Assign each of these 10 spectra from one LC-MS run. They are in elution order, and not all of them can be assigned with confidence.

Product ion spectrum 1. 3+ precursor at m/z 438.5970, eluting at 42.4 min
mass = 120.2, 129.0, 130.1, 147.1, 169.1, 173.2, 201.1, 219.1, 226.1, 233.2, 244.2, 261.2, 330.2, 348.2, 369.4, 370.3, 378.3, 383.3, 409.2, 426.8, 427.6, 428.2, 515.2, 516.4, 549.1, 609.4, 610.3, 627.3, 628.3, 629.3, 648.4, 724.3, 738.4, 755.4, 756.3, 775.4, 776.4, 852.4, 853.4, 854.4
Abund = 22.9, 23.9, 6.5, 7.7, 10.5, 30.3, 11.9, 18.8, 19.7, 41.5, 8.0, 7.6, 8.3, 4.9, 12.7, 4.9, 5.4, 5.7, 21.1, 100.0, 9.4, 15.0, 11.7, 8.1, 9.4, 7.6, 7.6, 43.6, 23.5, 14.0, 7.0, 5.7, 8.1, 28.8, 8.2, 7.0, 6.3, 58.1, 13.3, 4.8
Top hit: LFSLPQGGRLPK via the M+1 peak
Confidence in the match: 99%
Alternatives: n/a
Theoretical neutral mass: 1311.7663 Da
Backbone bonds with an ion: 7 of 11
Peak annotations: 120.2 = immonium F; 129.0 = y1-H2O; 147.1 = y1; 226.1 = y2-H2O; 233.2 = a2; 244.2 = y2; 261.2 = b2; 330.2 = b3-H2O; 348.2 = b3; 378.3 = y7++; 426.8 = y8++; 610.3 = y6-NH3; 627.3 = y6; 628.3 = y6 iso1; 738.4 = y7-NH3; 755.4 = y7; 756.3 = y7 iso1; 852.4 = y8; 853.4 = y8 iso1

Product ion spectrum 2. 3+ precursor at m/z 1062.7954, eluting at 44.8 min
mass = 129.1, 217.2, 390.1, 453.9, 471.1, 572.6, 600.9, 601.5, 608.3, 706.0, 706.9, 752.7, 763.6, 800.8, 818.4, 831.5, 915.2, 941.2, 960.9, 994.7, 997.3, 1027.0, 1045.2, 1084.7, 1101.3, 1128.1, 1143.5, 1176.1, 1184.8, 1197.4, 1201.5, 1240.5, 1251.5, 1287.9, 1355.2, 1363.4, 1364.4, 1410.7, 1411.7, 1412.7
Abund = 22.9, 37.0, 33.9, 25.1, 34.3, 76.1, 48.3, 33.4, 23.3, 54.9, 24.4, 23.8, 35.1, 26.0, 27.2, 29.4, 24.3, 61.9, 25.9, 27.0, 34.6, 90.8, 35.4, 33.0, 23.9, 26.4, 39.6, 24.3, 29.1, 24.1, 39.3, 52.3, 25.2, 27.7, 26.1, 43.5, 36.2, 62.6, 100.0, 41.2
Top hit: TDSGVETQNSDGN(deam)PEEDPLGPNTYYDRSK
Confidence in the match: 55%
Alternatives: TDSGVETQNSDGNPEEDPLGPN(deam)TYYDRSK - 20%
Peak annotations for the first candidate: 129.1 = y1-H2O; 217.2 = b2; 390.1 = y3; 572.6 = y9++; 600.9 = y10++; 706.0 = y12++; 752.7 = y20+++; 763.6 = y13++; 818.4 = b8; 831.5 = y6 or b16++; 941.2 = y16++; 1027.0 = y18++; 1084.7 = y19++; 1128.1 = y20++ or b22++; 1143.5 = y9; 1176.1 = y21-H2O++; 1184.8 = y21++; 1355.2 = y24-H2O++; 1410.7 = y12

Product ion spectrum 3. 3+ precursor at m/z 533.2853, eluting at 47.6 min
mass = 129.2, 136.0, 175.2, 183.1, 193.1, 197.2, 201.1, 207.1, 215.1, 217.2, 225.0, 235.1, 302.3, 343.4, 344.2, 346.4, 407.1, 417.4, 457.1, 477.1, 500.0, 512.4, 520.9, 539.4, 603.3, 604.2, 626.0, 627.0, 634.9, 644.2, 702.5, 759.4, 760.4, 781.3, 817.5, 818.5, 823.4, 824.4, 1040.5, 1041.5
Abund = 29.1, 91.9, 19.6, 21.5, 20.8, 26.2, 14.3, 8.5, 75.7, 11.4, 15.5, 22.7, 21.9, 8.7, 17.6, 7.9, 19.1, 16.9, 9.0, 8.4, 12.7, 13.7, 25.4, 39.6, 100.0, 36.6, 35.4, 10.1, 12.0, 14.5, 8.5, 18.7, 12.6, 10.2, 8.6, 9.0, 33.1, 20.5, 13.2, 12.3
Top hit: VDLTKYLENQAFR via the M+1 peak
Confidence in the match: 85%
Alternatives: M(ox)SLPISATHLEINR - 5%
Theoretical neutral mass: 1595.8308 Da
Backbone bonds with an ion: 6 of 12
Peak annotations for the first candidate: 136.0 = immonium Y; 175.2 = y1; 197.2 = y3++ or b2-H2O; 215.1 = b2; 417.4 = b7++; 500.0 = y12+++; 520.9 = y8++; 603.3 = b10++; 1040.5 = y8

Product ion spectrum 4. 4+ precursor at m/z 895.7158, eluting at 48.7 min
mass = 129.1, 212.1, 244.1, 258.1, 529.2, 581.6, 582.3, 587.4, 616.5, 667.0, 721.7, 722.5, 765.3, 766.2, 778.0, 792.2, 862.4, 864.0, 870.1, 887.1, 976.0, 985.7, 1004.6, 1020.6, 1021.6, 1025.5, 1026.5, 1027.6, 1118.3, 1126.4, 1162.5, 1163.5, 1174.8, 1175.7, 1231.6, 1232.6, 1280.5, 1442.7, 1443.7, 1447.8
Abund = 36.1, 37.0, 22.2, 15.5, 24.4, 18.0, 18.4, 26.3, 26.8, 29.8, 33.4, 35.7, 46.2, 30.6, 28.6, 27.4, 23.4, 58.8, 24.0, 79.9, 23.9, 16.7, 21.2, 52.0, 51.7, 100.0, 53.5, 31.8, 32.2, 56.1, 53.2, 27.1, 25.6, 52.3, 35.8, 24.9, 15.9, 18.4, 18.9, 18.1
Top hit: KKPTPIQLNPNPEGTAVNGT(ph)PTAETNLEALQKK
Confidence in the match: 75%
Alternatives: KKPTPIQLNPNPEGT(ph)AVNGTPTAETNLEALQKK - 5%
Peak annotations for the first candidate: 129.1 = y1-H2O or b2++; 258.1 = y2-NH3; 587.4 = y5; 616.5 = b11++; 792.2 = y15-H3PO4++; 1020.6 = b9 or b20-H3PO4++; 1118.3 = b21++; 1126.4 = y21++ or y22-H3PO4++; 1174.8 = y22++; 1231.6 = b11; 1232.6 = b11 iso1; 1280.5 = y24++; 1442.7 = y13; 1443.7 = y13 iso1

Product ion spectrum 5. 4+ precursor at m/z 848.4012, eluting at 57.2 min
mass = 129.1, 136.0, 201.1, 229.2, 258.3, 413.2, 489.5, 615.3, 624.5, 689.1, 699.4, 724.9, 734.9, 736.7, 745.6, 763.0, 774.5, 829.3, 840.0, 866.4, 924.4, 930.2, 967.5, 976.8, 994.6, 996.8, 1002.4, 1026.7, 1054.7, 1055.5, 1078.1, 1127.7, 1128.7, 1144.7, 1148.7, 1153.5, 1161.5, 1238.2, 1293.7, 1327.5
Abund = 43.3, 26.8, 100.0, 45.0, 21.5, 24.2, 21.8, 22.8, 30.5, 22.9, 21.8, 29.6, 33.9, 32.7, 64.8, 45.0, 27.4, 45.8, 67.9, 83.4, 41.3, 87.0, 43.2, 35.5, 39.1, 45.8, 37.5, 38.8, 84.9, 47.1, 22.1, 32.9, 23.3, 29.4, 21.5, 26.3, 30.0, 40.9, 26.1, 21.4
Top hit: DISSSLNSLADSNAREFEDESKQPAVGETHR via the M+1 peak
Confidence in the match: 75%
Alternatives: n/a
Peak annotations: 201.1 = a2; 229.2 = b2; 413.2 = y3; 699.4 = b7-H2O; 763.0 = y20+++; 866.4 = y8; 930.2 = y16++; 967.5 = y26+++; 994.6 = y9; 996.8 = y27+++; 1026.7 = b19++; 1054.7 = y29+++; 1293.7 = y23++

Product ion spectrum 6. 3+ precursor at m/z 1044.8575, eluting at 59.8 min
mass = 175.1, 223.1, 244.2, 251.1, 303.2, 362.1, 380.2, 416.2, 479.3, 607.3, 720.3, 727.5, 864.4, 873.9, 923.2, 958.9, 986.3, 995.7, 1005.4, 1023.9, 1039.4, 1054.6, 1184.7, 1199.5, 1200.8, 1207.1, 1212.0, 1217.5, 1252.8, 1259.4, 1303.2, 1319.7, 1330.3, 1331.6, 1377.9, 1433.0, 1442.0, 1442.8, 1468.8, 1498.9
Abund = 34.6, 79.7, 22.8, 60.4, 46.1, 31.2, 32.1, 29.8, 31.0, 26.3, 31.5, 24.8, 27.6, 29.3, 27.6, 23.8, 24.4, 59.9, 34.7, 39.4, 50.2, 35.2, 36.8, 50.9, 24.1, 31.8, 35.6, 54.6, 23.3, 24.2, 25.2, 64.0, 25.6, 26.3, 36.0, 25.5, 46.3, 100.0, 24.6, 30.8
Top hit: HIEVQILGDKYGNVVHLYERDC(triox)SIQR
Confidence in the match: 35%
Alternatives: n/a
Peak annotations: 175.1 = y1; 223.1 = a2; 251.1 = b2; 303.2 = y2; 380.2 = b3; 416.2 = y3; 479.3 = b4; 607.3 = b5; 720.3 = b6; 958.9 = b17++; 1005.4 = b9; 1207.1 = y20++; 1217.5 = y9; 1433.0 = y24-H2O++ or y24-NH3++; 1442.0 = y24++

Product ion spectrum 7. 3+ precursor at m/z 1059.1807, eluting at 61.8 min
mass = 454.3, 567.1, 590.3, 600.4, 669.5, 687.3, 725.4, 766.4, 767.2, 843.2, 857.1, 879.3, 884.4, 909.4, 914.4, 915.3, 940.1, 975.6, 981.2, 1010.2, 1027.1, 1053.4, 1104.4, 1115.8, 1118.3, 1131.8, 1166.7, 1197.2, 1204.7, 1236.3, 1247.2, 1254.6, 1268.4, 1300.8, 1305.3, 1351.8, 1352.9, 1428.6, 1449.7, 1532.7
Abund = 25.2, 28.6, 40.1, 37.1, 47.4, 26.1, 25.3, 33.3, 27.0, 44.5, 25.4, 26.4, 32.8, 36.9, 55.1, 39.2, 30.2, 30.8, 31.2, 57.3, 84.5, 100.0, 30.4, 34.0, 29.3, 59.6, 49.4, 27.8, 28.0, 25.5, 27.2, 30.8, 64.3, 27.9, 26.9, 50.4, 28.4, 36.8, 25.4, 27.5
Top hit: TVNHDFEAPSVAVEETPSVAISKS(ph)PSQLR
Confidence in the match: 60%
Alternatives: TVNHDFEAPSVAVEETPSVAIS(ph)KSPSQLR - 20%
Peak annotations for the first candidate: 567.1 = b5; 600.4 = y5; 669.5 = y6-H3PO4; 725.4 = y13++; 843.2 = b7; 884.4 = y8-H3PO4; 914.4 = b8; 915.3 = b8 iso1; 1053.4 = p-H2O+++; 1118.3 = y22-H3PO4++; 1131.8 = y21++; 1166.7 = y10; 1254.6 = y12-H3PO4; 1268.4 = b12; 1305.3 = y24++; 1351.8 = y13-H3PO4; 1352.9 = y13-H3PO4 iso1; 1449.7 = y13; 1532.7 = y14-H2O

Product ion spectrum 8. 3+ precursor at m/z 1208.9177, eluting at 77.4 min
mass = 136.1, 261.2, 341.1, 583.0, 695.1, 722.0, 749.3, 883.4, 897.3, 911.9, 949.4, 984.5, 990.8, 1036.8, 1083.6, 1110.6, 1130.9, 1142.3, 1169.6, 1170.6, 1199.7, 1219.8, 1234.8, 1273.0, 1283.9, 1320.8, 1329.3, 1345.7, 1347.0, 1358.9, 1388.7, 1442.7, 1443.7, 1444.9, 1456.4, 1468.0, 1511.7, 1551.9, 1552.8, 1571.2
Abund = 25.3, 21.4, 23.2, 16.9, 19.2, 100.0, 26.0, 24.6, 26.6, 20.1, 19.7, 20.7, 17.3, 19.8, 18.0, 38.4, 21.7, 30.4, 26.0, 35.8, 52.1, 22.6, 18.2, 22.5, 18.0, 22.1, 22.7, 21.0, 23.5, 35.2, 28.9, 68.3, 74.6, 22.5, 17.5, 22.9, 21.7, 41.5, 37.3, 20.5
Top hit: LAEASREVQNAPDAVPEGSMEPPALDTSWVEATR via the M+1 peak
Confidence in the match: 60%
Alternatives: n/a
Peak annotations: 722.0 = y13++; 949.4 = y8; 984.5 = b9; 1036.8 = y19++; 1169.6 = b11; 1320.8 = y25++; 1329.3 = b26-H2O++; 1345.7 = y12; 1388.7 = b27++; 1442.7 = y13; 1443.7 = y13 iso1; 1551.9 = b15; 1552.8 = b15 iso1

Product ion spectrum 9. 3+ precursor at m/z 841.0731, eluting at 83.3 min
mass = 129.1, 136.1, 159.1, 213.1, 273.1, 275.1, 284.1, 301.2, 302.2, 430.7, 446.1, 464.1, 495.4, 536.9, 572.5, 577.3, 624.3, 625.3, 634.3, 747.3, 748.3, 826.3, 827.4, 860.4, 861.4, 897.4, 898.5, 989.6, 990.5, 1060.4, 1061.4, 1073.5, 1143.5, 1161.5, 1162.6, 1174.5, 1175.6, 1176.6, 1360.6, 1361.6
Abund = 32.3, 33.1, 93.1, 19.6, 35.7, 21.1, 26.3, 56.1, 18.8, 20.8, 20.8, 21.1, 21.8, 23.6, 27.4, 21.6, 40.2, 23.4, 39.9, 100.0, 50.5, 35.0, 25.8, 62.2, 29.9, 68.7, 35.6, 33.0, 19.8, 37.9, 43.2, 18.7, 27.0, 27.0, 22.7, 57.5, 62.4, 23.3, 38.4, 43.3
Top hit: ESN(deam)LSSTLPGGTGAAADSLAEGKEEK via the M+1 peak
Confidence in the match: 35%
Alternatives: TGNKPSEASSNEASSKGLDNKSANK - 15%; ESNLSSTLPGGTGAAADSLAEGKEEK via the M+2 peak - 5%
Peak annotations for the first candidate: 129.1 = y1-H2O; 624.3 = y12++; 1143.5 = y24-H2O++

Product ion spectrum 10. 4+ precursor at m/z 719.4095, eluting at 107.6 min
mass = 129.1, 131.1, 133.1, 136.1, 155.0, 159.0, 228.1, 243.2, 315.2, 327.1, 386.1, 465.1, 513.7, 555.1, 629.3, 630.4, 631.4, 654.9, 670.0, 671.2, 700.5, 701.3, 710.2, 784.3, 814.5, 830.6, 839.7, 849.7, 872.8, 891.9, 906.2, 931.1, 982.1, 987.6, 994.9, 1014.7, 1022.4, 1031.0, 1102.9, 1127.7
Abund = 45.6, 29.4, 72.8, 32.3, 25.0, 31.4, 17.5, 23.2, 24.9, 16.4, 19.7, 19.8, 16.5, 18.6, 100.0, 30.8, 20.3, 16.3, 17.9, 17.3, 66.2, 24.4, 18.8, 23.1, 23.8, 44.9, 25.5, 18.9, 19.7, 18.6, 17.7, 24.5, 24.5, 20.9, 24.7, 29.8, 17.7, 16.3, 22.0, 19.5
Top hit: SAVQVWLKDGIVLSHLINSLAPNSIAK via the M+1 peak
Confidence in the match: 15%
Alternatives: SAVQVWLKDGIVLSHLINSLAPN(deam)SIAK - 5%; SAVQVWLKDGIVLSHLIN(deam)SLAPNSIAK - 5%
Peak annotations for the first candidate: 129.1 = y1-H2O; 131.1 = a2; 315.2 = y6++; 386.1 = b4; 629.3 = y6; 630.4 = y6 iso1; 654.9 = y19+++; 671.2 = b6; 700.5 = y7; 701.3 = y7 iso1; 784.3 = b7; 906.2 = y25+++; 987.6 = b18++; 1014.7 = y10; 1031.0 = b19++; 1127.7 = y11

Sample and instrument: Organism: Xenopus laevis. Recorded for this sample: material: egg extract; extract: biotinylated H3.3 N-terminal tail peptide pull-down, streptavidin beads. The peptides come from proteins digested with trypsin. Recorded with HCD fragmentation (instrument: Orbitrap Fusion). MS2 resolution: low (0.5 m/z tolerance).